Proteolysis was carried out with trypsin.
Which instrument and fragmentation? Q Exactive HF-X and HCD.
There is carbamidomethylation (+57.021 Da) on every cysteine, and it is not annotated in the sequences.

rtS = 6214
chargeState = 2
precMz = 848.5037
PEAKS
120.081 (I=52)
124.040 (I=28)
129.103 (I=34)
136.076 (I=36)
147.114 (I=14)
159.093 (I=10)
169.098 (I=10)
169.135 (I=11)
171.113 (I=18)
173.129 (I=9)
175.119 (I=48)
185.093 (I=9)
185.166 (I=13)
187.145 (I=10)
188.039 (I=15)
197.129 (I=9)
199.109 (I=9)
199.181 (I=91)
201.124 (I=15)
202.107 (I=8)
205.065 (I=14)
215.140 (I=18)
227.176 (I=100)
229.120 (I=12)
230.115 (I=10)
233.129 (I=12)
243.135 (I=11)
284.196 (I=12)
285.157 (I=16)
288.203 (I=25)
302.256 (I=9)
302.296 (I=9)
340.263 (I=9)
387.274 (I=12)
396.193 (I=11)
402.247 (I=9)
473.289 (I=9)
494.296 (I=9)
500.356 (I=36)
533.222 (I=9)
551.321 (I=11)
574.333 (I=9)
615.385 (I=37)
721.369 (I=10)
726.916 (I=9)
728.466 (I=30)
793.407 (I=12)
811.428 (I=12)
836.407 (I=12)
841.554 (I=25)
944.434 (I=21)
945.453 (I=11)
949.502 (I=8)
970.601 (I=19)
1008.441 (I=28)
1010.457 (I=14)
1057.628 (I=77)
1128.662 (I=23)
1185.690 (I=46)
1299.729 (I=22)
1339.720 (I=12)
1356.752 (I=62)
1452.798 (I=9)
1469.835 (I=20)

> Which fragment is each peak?
175.119 y1
288.203 y2
387.274 y3
500.356 y4
615.385 y5
728.466 y6
841.554 y7
970.601 y8
1057.628 y9
1128.662 y10
1185.690 y11
1299.729 y12
1356.752 y13
1469.835 y14
227.176 b2
340.263 b3
1339.720 y13-NH3
1452.798 y14-NH3
726.916 y14-NH3^2+
494.296 b5-NH3
551.321 b6-NH3
199.181 a2
171.113 LG internal
201.124 ID-CO internal
215.140 EL-CO internal
229.120 ID internal
243.135 EL internal
284.196 LLG internal
285.157 LGN internal

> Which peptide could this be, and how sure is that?
LLLGNGASELIDLVIR [99%]
Probable co-eluting peptide: GM[Oxidation]PTSLWVSTTQDLGDDM[Oxidation]TANLR (3+, m/z 847.73): b2 205.065, y3 402.247, y5 574.333, y6 721.369, y9 1008.441